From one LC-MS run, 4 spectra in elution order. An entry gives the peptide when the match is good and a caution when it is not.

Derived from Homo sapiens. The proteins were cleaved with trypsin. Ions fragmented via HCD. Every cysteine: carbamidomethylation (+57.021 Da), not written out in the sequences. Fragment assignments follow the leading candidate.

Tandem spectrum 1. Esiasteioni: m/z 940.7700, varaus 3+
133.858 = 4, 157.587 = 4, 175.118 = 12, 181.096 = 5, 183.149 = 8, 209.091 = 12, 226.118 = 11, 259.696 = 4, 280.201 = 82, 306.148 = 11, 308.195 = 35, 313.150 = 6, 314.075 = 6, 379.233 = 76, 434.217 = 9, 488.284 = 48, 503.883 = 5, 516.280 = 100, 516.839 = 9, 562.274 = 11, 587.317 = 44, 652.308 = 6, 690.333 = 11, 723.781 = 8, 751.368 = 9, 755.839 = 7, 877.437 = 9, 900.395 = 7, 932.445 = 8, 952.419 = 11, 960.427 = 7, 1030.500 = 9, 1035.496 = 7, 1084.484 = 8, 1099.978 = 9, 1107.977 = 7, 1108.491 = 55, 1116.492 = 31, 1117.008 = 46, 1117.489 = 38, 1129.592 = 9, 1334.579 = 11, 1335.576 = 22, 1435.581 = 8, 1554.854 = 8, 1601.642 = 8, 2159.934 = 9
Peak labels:
ion	m/z
y1	175.118
b2-H2O	209.091
b3-H2O	306.148
int PPL	308.195
int PQS	313.150
int PPLA	379.233
y3	434.217
b5-H2O	516.280
y4	562.274
b6-H2O	587.317
y5	690.333
y7	932.445
y18(2+)	952.419
y21-NH3(2+)	1099.978
y21(2+)	1108.491
y9-NH3	1116.492
y9-NH3 13C	1117.489
y12	1334.579
Proposed sequence: Q(deam)PPPLAPQSPQGGVMGGSNSNQQQQMR
ID confidence: 75%
Other candidates: QPPPLAPQSPQGGVMGGSNSNQQQQMR via the M+1 peak [10%]
Either deamidation, or the instrument picked a heavier isotope.
Taxon: Homo sapiens

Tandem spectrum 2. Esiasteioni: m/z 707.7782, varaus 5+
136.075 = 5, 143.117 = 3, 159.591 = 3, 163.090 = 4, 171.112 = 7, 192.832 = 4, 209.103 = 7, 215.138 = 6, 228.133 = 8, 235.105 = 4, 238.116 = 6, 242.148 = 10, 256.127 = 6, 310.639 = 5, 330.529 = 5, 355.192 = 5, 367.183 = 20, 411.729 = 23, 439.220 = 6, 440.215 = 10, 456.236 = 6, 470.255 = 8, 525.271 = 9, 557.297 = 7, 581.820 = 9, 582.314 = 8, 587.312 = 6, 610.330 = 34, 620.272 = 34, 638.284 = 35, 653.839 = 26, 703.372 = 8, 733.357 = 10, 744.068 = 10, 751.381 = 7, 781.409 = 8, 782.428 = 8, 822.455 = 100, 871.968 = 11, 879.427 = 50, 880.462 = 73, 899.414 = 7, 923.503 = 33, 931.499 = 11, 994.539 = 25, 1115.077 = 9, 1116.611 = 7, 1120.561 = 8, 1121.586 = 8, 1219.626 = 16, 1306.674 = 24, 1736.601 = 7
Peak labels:
ion	m/z
int LG-CO	143.117
int LG	171.112
b2	209.103
int TL	215.138
int GAV	228.133
int SPA-H2O	238.116
int LQ	242.148
int SPA	256.127
b7-H2O(2+)	310.639
b8-H2O(2+)	367.183
y7(2+)	411.729
b9(2+)	440.215
b11(2+)	525.271
y11(2+)	581.820
y18(3+)	587.312
b13(2+)	610.330
b7-H2O	620.272
b7	638.284
b14(2+)	653.839
y14(2+)	703.372
b8-H2O	733.357
b8	751.381
b17(2+)	781.409
y7	822.455
y18-NH3(2+)	871.968
b9	879.427
y18(2+)	880.462
y8	923.503
y9	994.539
b24(2+)	1115.077
b12	1120.561
b13	1219.626
b14	1306.674
Proposed sequence: AHSSPASLQLGAVSPGTLTPTGVVSGPAATPTAQHLR
ID confidence: 90%
Taxon: Homo sapiens
Order taken from the database: A1-H2, S3-S7, L10-G11, P15-T17, L18-T19, P20-V23, S25-G26, P27-A28, P31-R37

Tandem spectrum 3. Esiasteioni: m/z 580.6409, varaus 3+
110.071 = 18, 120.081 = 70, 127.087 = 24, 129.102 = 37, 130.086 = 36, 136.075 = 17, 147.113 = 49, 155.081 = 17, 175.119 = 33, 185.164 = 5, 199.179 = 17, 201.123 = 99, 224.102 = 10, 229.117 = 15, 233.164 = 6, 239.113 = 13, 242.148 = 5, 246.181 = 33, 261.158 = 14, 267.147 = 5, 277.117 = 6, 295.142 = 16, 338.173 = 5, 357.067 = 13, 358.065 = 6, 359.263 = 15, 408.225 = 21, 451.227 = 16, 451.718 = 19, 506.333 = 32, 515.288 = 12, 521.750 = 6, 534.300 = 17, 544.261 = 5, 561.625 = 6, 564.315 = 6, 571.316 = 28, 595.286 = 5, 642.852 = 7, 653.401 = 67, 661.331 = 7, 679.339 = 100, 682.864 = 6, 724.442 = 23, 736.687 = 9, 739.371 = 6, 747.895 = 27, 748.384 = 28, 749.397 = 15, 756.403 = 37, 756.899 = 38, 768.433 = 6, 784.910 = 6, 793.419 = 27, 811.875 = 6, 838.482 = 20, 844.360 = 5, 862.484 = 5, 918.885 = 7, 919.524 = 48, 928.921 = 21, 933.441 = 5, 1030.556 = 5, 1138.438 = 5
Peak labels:
ion	m/z
imm. F	120.081
int GP-CO	127.087
y1-H2O	129.102
y1-NH3	130.086
y1	147.113
int GP	155.081
a2	201.123
b2	229.117
int LF-CO	233.164
y2	246.181
int LF	261.158
int FF-CO	267.147
int FE	277.117
int FF	295.142
y3	359.263
int FFL	408.225
b8(2+)	451.718
y4	506.333
b10(2+)	544.261
y5	653.401
b5	661.331
y12(2+)	682.864
y6	724.442
y13-NH3(2+)	747.895
y13(2+)	756.403
y13(2+) 13C	756.899
y7	838.482
Proposed sequence: DLFERGPSNAFFLVK
ID confidence: 99%
Taxon: Homo sapiens
Order taken from the database: D1-L2, E4-R5, G6-S8

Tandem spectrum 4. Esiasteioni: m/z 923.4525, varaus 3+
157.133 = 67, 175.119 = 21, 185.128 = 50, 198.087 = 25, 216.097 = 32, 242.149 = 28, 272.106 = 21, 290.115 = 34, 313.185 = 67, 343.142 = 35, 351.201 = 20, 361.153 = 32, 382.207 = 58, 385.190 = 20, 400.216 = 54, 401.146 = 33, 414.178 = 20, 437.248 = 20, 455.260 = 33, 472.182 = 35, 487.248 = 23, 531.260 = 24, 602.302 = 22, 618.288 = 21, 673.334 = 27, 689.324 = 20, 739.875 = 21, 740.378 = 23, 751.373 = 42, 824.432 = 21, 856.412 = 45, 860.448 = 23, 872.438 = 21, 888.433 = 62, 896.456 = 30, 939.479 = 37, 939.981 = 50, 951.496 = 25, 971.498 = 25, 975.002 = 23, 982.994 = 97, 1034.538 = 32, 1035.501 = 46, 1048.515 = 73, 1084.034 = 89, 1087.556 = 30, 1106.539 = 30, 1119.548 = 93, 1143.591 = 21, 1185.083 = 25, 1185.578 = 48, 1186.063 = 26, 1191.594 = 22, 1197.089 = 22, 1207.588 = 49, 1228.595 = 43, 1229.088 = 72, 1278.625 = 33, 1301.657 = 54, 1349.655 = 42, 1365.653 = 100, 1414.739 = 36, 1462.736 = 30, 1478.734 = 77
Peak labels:
ion	m/z
a2	157.133
y1	175.119
b2	185.128
int QS-H2O	198.087
int QS	216.097
int LQ	242.149
int SMA-H2O	272.106
int SMA	290.115
b3	313.185
int SMAA	361.153
b4-H2O	382.207
b4	400.216
b5	531.260
b6	602.302
b7	673.334
y14(2+)	739.875
y14(2+) 13C	740.378
y7	751.373
y8-CH4SO	824.432
y16(2+)	860.448
y8	888.433
y18(2+)	939.479
y18(2+) 13C	939.981
y9-CH4SO	971.498
y19(2+)	982.994
y9	1035.501
y20(2+)	1048.515
y21(2+)	1084.034
y22-CH4SO(2+)	1087.556
y10	1106.539
y22(2+)	1119.548
y11-CH4SO	1143.591
y23(2+)	1185.083
y23(2+) 13C	1185.578
y11	1207.588
y24(2+)	1228.595
y24(2+) 13C	1229.088
y12	1278.625
y13-CH4SO	1301.657
y13	1365.653
y14-CH4SO	1414.739
y14	1478.734
Proposed sequence: ALQSMAAMSSAQIISATAFHSSM(ox)ALAR
ID confidence: 99%
Taxon: Homo sapiens
Order taken from the database: A1-L2, S10-A11, Q12-I13, S21-A26